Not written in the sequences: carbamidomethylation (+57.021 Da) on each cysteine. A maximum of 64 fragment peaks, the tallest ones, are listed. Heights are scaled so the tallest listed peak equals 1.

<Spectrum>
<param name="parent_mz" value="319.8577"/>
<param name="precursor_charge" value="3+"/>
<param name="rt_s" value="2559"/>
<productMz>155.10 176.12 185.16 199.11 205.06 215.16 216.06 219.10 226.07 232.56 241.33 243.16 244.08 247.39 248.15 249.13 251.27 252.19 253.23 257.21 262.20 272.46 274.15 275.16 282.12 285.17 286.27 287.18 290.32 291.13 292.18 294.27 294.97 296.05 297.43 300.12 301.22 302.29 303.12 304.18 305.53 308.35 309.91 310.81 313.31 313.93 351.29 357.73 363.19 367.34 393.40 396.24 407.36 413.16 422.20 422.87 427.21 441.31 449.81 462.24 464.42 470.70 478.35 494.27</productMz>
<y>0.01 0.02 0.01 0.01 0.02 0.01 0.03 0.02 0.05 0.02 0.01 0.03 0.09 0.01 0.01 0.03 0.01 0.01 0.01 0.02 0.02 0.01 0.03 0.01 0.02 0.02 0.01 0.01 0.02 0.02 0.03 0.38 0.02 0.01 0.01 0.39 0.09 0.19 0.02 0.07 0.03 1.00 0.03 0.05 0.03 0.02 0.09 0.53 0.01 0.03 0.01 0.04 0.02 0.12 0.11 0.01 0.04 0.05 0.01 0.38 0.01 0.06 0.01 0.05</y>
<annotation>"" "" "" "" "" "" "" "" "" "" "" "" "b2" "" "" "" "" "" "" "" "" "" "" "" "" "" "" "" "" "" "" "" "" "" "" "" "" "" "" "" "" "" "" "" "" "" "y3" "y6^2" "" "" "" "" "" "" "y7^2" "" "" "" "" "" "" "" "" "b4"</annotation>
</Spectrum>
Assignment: NELHIPVK(+8.01) 98%
Formula: C37[13C]6H72N10[15N]2O12; Precursor mass error: -2.3 ppm; Matched intensity: 19%; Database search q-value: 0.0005; Taxon: Staphylococcus aureus; Measured neutral mass: 956.551 Da

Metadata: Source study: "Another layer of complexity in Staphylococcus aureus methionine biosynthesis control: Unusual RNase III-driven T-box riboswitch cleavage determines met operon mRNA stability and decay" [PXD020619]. Origin (species): Staphylococcus aureus subsp. aureus str. Newman. Digestion enzyme: trypsin. Fragmentation technique: CID. Expect fragment mass errors of up to 0.5 m/z.